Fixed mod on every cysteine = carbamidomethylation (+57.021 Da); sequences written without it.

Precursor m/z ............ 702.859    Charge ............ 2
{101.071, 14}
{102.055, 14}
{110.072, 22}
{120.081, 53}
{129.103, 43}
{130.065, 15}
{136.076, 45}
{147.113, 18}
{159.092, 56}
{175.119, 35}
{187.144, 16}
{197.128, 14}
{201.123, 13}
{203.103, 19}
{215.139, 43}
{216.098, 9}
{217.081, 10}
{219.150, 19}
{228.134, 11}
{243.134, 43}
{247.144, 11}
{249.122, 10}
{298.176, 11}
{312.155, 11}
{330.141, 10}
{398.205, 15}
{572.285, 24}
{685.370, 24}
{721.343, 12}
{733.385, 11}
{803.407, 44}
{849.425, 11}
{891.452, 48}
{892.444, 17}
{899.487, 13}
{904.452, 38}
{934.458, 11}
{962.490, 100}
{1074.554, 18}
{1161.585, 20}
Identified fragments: 159.09 -> W immonium, 175.12 -> y1, 216.10 -> b3, 330.14 -> b4, 721.34 -> y5, 891.45 -> y7, 962.49 -> y8
Candidate: ASGNIAGLCTWVR
ID confidence: 99%
Other candidates: none close
Modifications: only the fixed ones | Molecular formula: C60H97N19O18S | Monoisotopic mass: 1403.6980 Da | Explained intensity: 28% | Bond coverage: 6 of 12 | From protein: Dynein heavy chain, putative (Tb03.27F10.490, Q57WX6) | Protein's organism: Trypanosoma brucei | Measured neutral mass: 1403.703 Da

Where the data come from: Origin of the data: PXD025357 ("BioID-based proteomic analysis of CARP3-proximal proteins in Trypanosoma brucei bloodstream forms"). Sample source (organism): Trypanosoma brucei. The sample: material: cells; time: bloodstream form. The protease here was trypsin. Note that the instrument was Q Exactive. Fragment peaks have been charge-reduced to 1+ wherever their charge could be determined.